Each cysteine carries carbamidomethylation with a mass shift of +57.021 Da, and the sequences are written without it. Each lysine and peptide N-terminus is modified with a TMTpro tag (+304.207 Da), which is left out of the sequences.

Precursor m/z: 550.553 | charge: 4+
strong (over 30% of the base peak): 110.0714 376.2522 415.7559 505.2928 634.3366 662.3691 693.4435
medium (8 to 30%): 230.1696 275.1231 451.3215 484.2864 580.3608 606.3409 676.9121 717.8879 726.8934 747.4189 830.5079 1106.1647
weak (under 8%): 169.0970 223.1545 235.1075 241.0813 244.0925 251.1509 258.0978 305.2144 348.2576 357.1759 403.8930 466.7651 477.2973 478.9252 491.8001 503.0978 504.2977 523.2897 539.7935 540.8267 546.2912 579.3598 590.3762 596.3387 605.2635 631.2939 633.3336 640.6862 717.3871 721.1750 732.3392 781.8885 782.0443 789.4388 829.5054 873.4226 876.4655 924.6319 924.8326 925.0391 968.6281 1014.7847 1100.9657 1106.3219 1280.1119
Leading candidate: AEELENELHHLEK (confident, 99%)
PTMs: only the fixed ones; Calculated mass: 2198.1828 Da; Explained intensity: 74%; Backbone bonds with an ion: 11 of 12; Protein: Girdin (CCDC88A, Q3V6T2); Residues: 627-639; Stretches of unproven order: N6-E7
Interpreted peaks: 110.07 = H immonium; 223.15 = internal-LH-CO; 244.09 = internal-EN; 251.15 = internal-LH; 275.12 = internal-HH; 305.21 = whole tag; 348.26 = a1; 357.18 = internal-LEN; 376.25 = b1; 415.76 = y4^2; 451.32 = y1; 477.30 = a2; 484.29 = y5^2; 505.29 = b2; 540.83 = y6^2; 546.29 = prec-NH3^4; 580.36 = y2; 596.34 = y7-H2O^2; 606.34 = a3; 634.34 = b3; 662.37 = y8^2; 693.44 = y3; 717.89 = y9-H2O^2; 726.89 = y9^2; 747.42 = b4; 830.51 = y4; 876.47 = b5

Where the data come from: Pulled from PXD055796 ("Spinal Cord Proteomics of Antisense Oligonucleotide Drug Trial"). Sample origin: Homo sapiens. Sample conditions: run type: fraction series; material: spinal cord tissue; extract: high-pH reversed-phase peptide fraction; fraction: 58. Digestion enzyme: trypsin. MS instrument: Orbitrap Astral | fragmentation: HCD.